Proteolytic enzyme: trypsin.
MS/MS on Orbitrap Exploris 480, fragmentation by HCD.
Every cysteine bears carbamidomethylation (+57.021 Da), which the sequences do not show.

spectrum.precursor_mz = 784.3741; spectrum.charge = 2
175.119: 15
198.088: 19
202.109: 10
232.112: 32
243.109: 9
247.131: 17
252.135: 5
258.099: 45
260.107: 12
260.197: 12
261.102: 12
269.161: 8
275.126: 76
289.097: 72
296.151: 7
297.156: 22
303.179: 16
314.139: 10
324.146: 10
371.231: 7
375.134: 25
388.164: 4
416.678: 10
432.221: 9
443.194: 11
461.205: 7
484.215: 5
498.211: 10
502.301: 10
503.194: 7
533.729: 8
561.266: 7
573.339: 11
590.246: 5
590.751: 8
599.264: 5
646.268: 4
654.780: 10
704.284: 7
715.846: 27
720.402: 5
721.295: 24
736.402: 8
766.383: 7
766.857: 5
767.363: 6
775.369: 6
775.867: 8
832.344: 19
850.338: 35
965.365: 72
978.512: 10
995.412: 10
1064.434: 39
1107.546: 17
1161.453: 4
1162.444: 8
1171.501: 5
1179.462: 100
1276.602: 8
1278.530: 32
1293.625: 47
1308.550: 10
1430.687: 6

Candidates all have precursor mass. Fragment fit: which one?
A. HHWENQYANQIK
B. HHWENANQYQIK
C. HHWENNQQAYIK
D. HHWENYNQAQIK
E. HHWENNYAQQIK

Pick A, HHWENQYANQIK.

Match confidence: 99%
Annotation:
260.20,y(2) +IK
502.30,y(4) +NQ
573.34,y(5) +A
736.40,y(6) +Y
978.51,y(8) +NQ
1107.55,y(9) +E
1293.63,y(10) +W
1430.69,y(11) +H
715.85,y(11)²⁺
275.13,b(2) +HH
461.21,b(3) +W
590.25,b(4) +E
704.28,b(5) +N
832.34,b(6) +Q
416.68,b(6)²⁺
995.41,b(7) +Y
498.21,b(7)²⁺
533.73,b(8)²⁺ +A
590.75,b(9)²⁺ +N
1308.55,b(10) +Q
654.78,b(10)²⁺
371.23,y(3)-NH3
1276.60,y(10)-NH3
443.19,b(3)-H2O
646.27,b(10)-NH3²⁺
247.13,a(2)
775.37,precursor-H2O²⁺
775.87,precursor-NH3²⁺
Further peaks fit a co-eluting peptide: GACVDVDECEEQR, charge 2, m/z 783.81; its peaks: y(1) 175.12, b(3) 289.10, y(2) 303.18, b(4) 388.16, y(3) 432.22, b(5) 503.19, y(4) 561.27, y(5) 721.30, y(6) 850.34, y(7) 965.37, y(8) 1064.43, y(9) 1179.46, y(10) 1278.53